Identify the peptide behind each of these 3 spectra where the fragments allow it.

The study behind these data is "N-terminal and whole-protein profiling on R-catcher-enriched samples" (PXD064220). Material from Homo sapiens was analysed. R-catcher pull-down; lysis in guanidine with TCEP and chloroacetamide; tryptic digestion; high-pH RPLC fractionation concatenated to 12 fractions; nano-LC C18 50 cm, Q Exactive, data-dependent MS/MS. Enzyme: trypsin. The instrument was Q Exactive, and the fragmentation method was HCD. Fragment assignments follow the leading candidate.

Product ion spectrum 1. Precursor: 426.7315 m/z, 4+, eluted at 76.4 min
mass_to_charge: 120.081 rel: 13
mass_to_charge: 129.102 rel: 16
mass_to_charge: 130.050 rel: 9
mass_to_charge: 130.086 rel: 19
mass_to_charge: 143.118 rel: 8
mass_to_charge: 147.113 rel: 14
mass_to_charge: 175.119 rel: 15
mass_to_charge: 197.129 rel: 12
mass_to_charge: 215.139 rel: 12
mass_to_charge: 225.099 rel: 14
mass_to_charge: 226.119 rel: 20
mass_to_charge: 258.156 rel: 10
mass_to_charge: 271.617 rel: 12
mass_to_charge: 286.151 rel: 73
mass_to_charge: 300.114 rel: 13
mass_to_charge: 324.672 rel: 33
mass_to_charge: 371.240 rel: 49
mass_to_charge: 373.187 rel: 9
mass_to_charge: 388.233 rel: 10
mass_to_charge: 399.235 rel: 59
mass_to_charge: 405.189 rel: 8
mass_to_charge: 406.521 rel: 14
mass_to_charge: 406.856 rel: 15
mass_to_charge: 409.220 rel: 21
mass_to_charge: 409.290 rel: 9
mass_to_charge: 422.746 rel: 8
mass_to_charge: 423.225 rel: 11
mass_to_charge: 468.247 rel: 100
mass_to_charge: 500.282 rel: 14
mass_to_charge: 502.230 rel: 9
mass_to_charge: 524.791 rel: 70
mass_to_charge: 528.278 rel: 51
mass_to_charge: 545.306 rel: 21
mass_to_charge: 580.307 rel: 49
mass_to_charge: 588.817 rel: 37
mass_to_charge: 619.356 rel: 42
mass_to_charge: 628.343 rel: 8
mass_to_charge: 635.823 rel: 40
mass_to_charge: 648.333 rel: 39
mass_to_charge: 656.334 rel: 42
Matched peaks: 120.08 [imm(F)], 175.12 [y(1)], 258.16 [a(2)], 286.15 [b(2)], 371.24 [a(3)], 388.23 [y(6)^2], 399.24 [b(3)], 409.22 [y(3)], 468.25 [y(7)^2], 500.28 [a(4)], 524.79 [y(8)^2], 528.28 [b(4)], 580.31 [y(9)-NH3^2], 588.82 [y(9)^2], 619.36 [y(5)], 628.34 [a(5)], 656.33 [b(5)]
Proposed peptide: RELEQIC[+57.0215]RPIFSR (confidence 99%)
Molecular formula: C73H122N24O21S

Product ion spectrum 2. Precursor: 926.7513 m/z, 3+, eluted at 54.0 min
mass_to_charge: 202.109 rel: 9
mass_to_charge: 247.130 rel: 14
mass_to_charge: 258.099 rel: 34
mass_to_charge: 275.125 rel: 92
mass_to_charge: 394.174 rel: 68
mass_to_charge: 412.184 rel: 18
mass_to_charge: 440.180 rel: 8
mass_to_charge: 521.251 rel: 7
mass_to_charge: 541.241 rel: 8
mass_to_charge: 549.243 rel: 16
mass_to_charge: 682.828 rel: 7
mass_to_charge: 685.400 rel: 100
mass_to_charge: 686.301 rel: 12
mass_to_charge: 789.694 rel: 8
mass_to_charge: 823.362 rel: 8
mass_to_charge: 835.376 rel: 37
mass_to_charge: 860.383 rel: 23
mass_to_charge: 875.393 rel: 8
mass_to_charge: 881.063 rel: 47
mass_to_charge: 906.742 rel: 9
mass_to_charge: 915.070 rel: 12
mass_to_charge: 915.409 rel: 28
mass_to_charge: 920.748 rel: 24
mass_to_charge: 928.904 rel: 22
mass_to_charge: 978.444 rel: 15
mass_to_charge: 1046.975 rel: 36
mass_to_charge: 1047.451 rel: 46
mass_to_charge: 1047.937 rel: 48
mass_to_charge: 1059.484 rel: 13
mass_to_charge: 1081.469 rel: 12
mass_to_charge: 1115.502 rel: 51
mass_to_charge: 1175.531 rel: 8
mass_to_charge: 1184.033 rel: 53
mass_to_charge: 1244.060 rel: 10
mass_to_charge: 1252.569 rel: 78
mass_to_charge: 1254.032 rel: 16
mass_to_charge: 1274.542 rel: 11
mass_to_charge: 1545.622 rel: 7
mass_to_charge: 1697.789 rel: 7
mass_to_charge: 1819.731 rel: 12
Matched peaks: 202.11 [y(3)^2], 275.13 [b(4)^2], 412.18 [b(6)^2], 521.25 [a(4)], 549.24 [b(4)], 686.30 [b(5)], 823.36 [b(6)], 920.75 [precursor-H2O^3], 928.90 [y(16)^2], 978.44 [y(17)^2], 1046.98 [y(18)^2], 1115.50 [y(19)^2], 1244.06 [y(21)^2], 1254.03 [b(21)^2]
Proposed peptide: KYC[+57.0215]PHHVGHYLGM[+15.9949]DVHDTPDMPR (confidence 65%); alternatively KYC[+57.0215]PHHVGHYLGMDVHDTPDM[+15.9949]PR (confidence 20%)
The site of the modification is ambiguous.

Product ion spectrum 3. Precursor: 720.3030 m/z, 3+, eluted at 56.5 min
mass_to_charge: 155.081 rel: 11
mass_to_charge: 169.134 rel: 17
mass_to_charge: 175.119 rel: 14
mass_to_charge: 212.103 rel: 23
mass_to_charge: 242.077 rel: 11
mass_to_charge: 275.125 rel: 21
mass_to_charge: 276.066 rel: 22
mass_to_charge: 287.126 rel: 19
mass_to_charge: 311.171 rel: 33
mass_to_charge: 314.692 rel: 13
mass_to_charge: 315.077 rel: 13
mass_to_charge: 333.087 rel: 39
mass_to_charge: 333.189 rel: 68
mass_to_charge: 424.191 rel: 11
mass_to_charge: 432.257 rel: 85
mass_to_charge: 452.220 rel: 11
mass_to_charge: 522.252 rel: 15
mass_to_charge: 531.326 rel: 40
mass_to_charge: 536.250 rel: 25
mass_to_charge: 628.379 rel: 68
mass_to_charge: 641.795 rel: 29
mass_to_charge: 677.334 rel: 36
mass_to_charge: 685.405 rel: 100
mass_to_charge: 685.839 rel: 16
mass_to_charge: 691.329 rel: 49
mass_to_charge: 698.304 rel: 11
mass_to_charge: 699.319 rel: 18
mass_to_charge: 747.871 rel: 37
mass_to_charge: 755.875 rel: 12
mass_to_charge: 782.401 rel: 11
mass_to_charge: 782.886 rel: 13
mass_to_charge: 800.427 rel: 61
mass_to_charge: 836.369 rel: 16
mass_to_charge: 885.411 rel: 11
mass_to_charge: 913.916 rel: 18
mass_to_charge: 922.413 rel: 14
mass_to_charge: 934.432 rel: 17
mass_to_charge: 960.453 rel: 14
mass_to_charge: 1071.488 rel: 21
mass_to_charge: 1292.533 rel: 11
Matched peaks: nothing assigned
Proposed peptide: no confident match